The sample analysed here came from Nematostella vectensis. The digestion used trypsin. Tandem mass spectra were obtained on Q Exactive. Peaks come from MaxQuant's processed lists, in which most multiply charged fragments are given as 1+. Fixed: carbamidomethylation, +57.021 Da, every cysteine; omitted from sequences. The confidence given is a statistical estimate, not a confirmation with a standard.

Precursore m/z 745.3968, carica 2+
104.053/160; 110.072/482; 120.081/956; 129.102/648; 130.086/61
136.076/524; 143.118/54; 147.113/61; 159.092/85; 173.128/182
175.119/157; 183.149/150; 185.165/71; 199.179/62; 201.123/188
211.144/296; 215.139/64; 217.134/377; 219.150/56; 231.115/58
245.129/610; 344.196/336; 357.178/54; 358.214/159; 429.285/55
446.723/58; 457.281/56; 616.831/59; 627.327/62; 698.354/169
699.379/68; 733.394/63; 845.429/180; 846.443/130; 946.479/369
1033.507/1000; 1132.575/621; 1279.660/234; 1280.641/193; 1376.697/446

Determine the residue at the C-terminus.
Arginine, R.

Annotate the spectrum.
  120.081 imm(F)
  175.119 y1
  183.149 a2
  211.144 b2
  245.129 y2-NH3
  344.196 int PFV
  358.214 b3
  429.285 a4
  457.281 b4
  627.327 y5
  698.354 y6
  845.429 y7
  946.479 y8
  1033.507 y9
  1132.575 y10
  1279.660 y11
  1376.697 y12

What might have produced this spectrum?
- IPFVSTFAAFFSR [0.99]

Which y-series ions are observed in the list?
y1, y5, y6, y7, y8, y9, y10, y11 and y12.

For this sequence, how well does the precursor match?
A theoretical m/z of 745.3955 puts the error at +1.7 ppm.

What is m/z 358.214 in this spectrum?
The ion b3 gives the peak at m/z 358.214; it corresponds to the first 3 residues (IPF), charge 1+.